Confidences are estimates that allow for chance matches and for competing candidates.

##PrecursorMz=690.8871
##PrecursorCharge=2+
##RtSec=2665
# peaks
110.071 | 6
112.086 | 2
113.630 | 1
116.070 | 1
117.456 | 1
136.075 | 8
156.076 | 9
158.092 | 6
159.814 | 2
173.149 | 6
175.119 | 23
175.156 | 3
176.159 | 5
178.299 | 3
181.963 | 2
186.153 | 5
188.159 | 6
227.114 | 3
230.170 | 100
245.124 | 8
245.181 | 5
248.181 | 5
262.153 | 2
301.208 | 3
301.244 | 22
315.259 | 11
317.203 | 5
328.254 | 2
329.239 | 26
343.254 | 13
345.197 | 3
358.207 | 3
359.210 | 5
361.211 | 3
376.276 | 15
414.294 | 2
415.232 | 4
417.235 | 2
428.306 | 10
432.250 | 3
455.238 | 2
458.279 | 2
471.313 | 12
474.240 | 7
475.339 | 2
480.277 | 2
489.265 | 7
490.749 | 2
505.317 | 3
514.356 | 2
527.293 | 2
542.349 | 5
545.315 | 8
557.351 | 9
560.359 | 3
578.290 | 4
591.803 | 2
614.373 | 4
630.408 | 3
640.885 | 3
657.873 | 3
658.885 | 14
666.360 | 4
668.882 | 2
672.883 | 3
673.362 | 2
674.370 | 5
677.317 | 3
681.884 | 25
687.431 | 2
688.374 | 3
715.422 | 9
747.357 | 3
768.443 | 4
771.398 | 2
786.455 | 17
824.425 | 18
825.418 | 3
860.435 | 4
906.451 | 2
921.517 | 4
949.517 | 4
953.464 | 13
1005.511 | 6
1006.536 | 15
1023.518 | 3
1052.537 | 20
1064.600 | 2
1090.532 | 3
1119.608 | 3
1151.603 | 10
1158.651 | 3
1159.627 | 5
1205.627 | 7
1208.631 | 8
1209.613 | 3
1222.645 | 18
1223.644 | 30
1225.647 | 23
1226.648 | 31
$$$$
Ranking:
1. [TMT6plex]-VVEGTAYGLSR 0.99
Mods: a TMT 6/10/11-plex tag on the N-terminus | Formula: C58[13C]4H102N15[15N]O19 | Monoisotopic mass: 1379.7612 Da | Precursor mass error: -1.1 ppm | Intensity explained: 48% | Backbone bonds with an ion: 10 of 10 | Precursor neutral mass: 1379.760 Da | Stretches of unproven order: none
Assignments: 112.086 [Imm-R-NH3]; 136.075 [Imm-Y]; 158.092 [y1-NH3]; 175.119 [y1]; 230.170 [whole tag]; 245.124 [y2-NH3]; 262.153 [y2]; 301.244 [a1]; 329.239 [b1]; 358.207 [y3-NH3]; 415.232 [y4-NH3]; 428.306 [b2]; 432.250 [y4]; 557.351 [b3]; 578.290 [y5-NH3]; 614.373 [b4]; 666.360 [y6]; 681.884 [prec-H2O(2+)]; 715.422 [b5]; 768.443 [b6-H2O]; 786.455 [b6]; 824.425 [y8]; 921.517 [a7]; 949.517 [b7]; 953.464 [y9]; 1006.536 [b8]; 1052.537 [y10]; 1119.608 [b9]

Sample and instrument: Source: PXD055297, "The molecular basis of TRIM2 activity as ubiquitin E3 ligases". Organisms in this study: Homo sapiens and Mus musculus. Experimental condition: method: TMT isobaric labelling, high pH reversed-phase fractionation, nanoLC-MS/MS DDA; fraction: fraction 10. Cleaved with trypsin. Ions fragmented via HCD.